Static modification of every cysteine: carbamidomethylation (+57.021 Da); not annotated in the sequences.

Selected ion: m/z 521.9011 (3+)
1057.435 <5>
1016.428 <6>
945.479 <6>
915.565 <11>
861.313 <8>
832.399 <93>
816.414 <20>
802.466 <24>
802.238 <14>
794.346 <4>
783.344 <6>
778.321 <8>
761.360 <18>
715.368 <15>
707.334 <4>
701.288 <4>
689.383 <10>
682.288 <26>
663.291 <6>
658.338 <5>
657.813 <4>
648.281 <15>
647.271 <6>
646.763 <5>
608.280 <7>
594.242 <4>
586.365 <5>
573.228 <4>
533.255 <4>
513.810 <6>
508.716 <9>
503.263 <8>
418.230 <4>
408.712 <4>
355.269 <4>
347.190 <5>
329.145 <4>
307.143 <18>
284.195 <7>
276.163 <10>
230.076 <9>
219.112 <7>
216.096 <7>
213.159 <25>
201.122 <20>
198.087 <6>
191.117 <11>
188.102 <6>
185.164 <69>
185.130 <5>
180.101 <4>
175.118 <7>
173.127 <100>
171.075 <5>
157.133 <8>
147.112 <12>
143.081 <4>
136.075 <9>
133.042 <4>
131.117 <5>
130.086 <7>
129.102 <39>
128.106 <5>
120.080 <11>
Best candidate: SIAFETHDCPVCK
Assignment confidence: 0.99
Also possible: nothing close
PTMs: only the fixed ones | Calculated monoisotopic mass: 1562.6857 Da | Precursor error: -2.7 ppm | Explained intensity: 36% | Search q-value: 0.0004 | Observed mass: 1562.681 Da
Fragment assignments:
mz,ion
120.080,imm(F)
129.102,y1-H2O
130.086,y1-NH3
133.042,imm(C(cam))
147.112,y1
173.127,a2
201.122,b2
307.143,y2
503.263,y4
508.716,y8^2
573.228,y9^2
646.763,y10^2
647.271,y10^2+i
663.291,y5
682.288,y11^2
778.321,y6
1016.428,y8

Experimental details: Sample source (organism): Caenorhabditis elegans. Sample conditions: material: embryos; treatment: heat stress (26 °C); extract: GFP-Trap immunoprecipitation. Digestion was done with trypsin. Data were collected with HCD fragmentation on Orbitrap Exploris 480.